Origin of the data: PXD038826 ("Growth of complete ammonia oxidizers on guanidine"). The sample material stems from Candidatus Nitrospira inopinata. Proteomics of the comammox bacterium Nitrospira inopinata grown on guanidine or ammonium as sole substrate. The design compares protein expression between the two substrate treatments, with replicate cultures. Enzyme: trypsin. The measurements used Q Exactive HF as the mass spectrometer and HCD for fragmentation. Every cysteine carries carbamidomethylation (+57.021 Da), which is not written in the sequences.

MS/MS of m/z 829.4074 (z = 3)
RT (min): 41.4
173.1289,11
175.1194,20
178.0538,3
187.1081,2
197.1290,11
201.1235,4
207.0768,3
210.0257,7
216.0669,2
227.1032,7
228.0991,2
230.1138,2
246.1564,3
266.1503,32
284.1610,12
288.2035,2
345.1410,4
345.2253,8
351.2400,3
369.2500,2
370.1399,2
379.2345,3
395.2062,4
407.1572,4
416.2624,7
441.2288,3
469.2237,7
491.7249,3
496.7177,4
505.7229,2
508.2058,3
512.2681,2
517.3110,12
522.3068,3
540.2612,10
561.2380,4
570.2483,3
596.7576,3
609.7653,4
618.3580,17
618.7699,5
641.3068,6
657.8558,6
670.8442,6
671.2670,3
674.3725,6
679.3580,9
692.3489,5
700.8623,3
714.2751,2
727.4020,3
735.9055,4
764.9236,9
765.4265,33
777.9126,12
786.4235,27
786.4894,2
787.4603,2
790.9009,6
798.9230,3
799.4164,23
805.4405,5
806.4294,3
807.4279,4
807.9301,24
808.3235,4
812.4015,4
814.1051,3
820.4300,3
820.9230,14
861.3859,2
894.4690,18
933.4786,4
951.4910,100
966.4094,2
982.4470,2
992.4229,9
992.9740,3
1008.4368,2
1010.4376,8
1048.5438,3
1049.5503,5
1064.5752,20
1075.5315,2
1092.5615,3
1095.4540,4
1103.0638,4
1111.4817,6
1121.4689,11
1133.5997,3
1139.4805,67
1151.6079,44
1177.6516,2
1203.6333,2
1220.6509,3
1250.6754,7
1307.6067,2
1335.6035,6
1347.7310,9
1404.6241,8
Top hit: MTVHATNN[Ammonia-loss]GTEPVSIGEFTTAGIR (prob. 40%); else MTVHATN[Ammonia-loss]NGTEPVSIGEFTTAGIR (prob. 35%); else another sequence or form (prob. 25%)
Precursor neutral mass: 2485.200 Da
Peak assignments under the best match: 173.1289 [internal TV-CO], 175.1194 [y1], 187.1081 [internal VS], 197.1290 [internal PV], 201.1235 [internal TV], 227.1032 [internal EP], 230.1138 [internal TAG], 266.1503 [internal PVS-H2O], 284.1610 [internal PVS], 288.2035 [y2], 345.2253 [y3], 416.2624 [y4], 441.2288 [a4], 469.2237 [b4], 496.7177 [b10-H2O²⁺], 505.7229 [b10²⁺], 512.2681 [a5], 517.3110 [y5], 540.2612 [b5], 561.2380 [b11-H2O²⁺], 570.2483 [b11²⁺], 609.7653 [b12-H2O²⁺], 618.3580 [y6], 618.7699 [b12²⁺], 641.3068 [b6], 674.3725 [y13²⁺], 765.4265 [y7], 894.4690 [y8], 933.4786 [y9-H2O], 951.4910 [y9], 982.4470 [a10], 992.4229 [b10-H2O], 1010.4376 [b10], 1064.5752 [y10], 1111.4817 [a11], 1121.4689 [b11-H2O], 1133.5997 [y11-H2O], 1139.4805 [b11], 1151.6079 [y11], 1250.6754 [y12], 1307.6067 [a13], 1335.6035 [b13], 1347.7310 [y13], 1404.6241 [b14-H2O]